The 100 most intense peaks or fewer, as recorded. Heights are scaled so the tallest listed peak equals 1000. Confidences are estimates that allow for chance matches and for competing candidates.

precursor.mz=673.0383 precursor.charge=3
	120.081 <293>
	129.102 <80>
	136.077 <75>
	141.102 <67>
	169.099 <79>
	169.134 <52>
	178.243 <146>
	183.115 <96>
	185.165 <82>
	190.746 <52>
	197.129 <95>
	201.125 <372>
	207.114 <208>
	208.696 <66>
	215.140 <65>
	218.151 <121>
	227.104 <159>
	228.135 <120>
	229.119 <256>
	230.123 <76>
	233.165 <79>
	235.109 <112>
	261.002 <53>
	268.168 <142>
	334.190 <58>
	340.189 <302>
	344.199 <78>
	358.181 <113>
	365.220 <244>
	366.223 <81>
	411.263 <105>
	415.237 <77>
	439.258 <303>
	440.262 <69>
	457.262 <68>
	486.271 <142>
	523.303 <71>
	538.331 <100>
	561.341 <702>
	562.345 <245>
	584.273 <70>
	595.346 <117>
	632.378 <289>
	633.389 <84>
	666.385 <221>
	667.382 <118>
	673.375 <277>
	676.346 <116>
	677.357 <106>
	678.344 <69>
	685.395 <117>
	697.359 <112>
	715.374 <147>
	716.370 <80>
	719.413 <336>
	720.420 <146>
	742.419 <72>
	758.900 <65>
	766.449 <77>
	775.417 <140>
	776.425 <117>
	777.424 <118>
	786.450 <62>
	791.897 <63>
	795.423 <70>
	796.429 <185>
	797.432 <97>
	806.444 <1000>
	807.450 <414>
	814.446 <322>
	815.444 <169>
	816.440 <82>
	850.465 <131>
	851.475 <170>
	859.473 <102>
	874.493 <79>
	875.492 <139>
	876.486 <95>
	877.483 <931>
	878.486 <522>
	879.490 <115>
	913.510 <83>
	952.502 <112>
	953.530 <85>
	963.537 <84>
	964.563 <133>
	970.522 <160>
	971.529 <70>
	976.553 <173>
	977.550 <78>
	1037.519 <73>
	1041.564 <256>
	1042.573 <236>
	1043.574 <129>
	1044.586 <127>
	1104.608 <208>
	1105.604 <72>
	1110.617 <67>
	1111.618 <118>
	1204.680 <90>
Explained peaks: y2 +AK 218.151, y3 +F 365.220, y3++ 183.115, y5 +PV 561.341, y6 +A 632.378, y7 +S 719.413, y8 +S 806.444, y9 +A 877.483, y10 +V 976.553, y12 +GA 1104.608, b2 +EV 229.119, b6 715.374, b7 +V 814.446, b8 +V 913.510, b9 +G 970.522, b10 +A 1041.564, y1-H2O 129.102, y9-H2O 859.473, b3-H2O 358.181, b5-H2O 584.273, b6-H2O 697.359, b7-H2O 796.429, a2 201.125, internal AP-CO 141.102, internal AP 169.099, internal PV-CO 169.134, internal PV 197.129, internal PE 227.104, internal VGA 228.135, internal APV 268.168, internal PEL 340.189, internal VFP 344.199, internal APVF 415.237, internal PELV 439.258, internal PELVVG 595.346, imm(F) 120.081, b2 isotope 230.123, y3 isotope 366.223, internal PELV isotope 440.262, y5 isotope 562.345, y7 isotope 720.420, b7-H2O isotope 797.432, y8 isotope 807.450, b7 isotope 815.444, y9 isotope 878.486, y9 2nd isotope 879.490, b9 isotope 971.529, y10 isotope 977.550, b10 isotope 1042.573, b10 2nd isotope 1043.574, b10 3rd isotope 1044.586, y12 isotope 1105.604
Sequence: EVFPELVVGAVASSAPVFAK [0.99]
Formula: C95H149N21O27 | Bonds covered: 13 of 19 | Source protein: Peptidase S28 (pcp-2, G5EFJ8) | Residues: 709-728 | Species: Caenorhabditis elegans | Neutral mass: 2016.093 Da

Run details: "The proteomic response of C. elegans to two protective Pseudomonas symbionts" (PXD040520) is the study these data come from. The sample analysed here came from Caenorhabditis elegans. Digestion of the proteins employed trypsin. Acquisition details: instrument Orbitrap Fusion Lumos, fragmentation HCD.